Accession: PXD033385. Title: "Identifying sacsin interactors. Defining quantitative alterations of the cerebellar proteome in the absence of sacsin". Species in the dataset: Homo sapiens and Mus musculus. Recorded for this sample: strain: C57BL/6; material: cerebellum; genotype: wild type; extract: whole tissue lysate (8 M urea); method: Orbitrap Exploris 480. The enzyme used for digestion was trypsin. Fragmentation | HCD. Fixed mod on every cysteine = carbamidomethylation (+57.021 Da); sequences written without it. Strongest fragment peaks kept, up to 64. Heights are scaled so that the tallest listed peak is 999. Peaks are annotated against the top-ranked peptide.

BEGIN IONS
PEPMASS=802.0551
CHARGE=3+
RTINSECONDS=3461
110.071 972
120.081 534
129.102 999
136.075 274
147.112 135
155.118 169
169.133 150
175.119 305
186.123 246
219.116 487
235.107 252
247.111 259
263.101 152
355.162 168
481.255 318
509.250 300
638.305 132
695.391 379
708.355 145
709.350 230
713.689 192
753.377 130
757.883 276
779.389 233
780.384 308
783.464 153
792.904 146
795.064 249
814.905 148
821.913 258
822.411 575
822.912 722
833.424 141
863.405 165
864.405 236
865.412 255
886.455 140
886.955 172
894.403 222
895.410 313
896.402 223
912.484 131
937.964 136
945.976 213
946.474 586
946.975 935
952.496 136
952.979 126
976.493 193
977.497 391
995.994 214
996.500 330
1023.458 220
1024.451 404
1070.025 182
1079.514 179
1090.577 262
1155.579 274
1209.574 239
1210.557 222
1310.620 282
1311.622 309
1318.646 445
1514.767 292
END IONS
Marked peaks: y1-H2O 129.102; immonium F 120.081; a2 219.116; y10 1318.646; y12 1514.767; y12^2+ 757.883; immonium Y 136.075; y9 1155.579; b2 247.111; y11^2+ 709.350; y18^2+ 1079.514; y6 783.464; y13^2+ 814.905; y1 147.112; y7 912.484
Potential peptides:
1) M[Oxidation]VMNNGLNPVYNEESFVFRK	85%
Modifications: oxidation on M1; Mass error: +3.5 ppm; Bonds covered: 9 of 19; Order taken from the database: M1-V2, M3-L7, N12-E13, S15-R19